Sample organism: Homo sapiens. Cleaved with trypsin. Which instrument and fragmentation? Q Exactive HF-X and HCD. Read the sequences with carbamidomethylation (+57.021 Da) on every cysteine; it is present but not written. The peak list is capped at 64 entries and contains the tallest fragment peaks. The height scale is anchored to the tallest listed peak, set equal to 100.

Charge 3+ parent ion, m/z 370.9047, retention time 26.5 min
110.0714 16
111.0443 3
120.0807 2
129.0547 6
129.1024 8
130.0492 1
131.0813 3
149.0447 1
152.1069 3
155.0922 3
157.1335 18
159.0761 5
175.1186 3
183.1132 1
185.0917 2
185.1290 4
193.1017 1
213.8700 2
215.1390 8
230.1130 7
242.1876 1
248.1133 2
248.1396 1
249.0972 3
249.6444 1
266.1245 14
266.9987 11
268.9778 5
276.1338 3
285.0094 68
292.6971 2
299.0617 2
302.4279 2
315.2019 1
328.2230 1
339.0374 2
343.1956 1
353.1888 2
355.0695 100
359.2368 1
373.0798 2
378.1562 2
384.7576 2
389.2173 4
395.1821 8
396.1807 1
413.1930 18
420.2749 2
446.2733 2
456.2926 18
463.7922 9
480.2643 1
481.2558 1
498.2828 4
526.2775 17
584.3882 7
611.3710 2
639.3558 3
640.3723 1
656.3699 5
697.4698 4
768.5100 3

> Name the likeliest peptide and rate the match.
* AISAALKPALR, near certain, 99%

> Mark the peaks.
175.1186 y1 +R, 359.2368 y3 +AL, 456.2926 y4 +P, 584.3882 y5 +K, 292.6971 y5++, 697.4698 y6 +L, 768.5100 y7 +A, 384.7576 y7++, 420.2749 y8++ +A, 463.7922 y9++ +S, 185.1290 b2 +AI, 343.1956 b4 +SA, 157.1335 a2, 315.2019 a4